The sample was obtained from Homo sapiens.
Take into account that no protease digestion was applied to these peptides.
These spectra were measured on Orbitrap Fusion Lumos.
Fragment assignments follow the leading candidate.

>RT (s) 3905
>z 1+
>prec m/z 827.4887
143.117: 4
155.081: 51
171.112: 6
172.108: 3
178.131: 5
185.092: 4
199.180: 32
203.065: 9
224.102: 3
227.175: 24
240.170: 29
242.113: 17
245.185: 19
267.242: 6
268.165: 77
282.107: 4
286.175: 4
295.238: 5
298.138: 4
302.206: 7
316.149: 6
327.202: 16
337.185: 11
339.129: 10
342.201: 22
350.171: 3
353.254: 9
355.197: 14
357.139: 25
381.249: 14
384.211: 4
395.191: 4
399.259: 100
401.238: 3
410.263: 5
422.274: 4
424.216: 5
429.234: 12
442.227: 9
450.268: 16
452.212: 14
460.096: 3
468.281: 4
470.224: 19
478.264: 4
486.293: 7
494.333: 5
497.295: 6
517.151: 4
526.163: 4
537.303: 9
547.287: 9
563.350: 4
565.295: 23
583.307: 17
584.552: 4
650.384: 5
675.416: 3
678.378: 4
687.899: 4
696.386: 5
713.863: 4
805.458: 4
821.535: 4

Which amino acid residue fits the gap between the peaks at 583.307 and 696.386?
They sit 113.079 apart, and that matches leucine or isoleucine (L/I) (residue mass 113.084).

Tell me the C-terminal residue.
It is leucine or isoleucine (L/I).

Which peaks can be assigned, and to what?
245.185: y2
302.206: y3
399.259: y4
486.293: y5
342.201: b3
429.234: b4
583.307: b6
696.386: b7
227.175: y2-18
381.249: y4-18
468.281: y5-18
565.295: b6-18
678.378: b7-18
401.238: a4
224.102: SPG-18 internal
242.113: SPG internal
268.165: PGI internal
355.197: LSPG internal

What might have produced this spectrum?
DLLSPGIL (0.99)

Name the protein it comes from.
Membrane-associated phosphatidylinositol transfer protein 2 (PITPNM2, Q9BZ72), residues 597 to 604.

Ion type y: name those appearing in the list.
y2, y3, y4 and y5.

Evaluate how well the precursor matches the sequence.
The error is +1.7 ppm, given a calculated m/z of 827.4873.

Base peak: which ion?
m/z 399.259 represents y4, namely the last 4 residues (PGIL), charge 1+.